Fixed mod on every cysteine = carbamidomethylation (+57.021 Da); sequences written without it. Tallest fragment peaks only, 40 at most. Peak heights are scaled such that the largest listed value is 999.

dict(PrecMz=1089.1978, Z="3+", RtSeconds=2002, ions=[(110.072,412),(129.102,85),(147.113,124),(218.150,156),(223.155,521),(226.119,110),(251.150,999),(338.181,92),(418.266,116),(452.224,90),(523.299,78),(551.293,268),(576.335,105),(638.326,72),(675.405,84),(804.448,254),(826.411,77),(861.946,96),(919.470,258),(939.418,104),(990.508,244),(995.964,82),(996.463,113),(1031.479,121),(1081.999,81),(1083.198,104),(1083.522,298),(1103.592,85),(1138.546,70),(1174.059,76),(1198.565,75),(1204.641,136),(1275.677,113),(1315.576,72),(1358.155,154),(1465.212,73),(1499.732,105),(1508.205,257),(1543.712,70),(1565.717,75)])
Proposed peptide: unknown

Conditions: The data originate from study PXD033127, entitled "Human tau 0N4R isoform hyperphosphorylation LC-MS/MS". Sample origin: Homo sapiens. Sample conditions: material: recombinant tau 0N4R protein; genotype: wild type tau; treatment: PKA then GSK-3beta phosphorylation. Proteolysis: trypsin. The mass spectrometer used for acquisition was Q Exactive.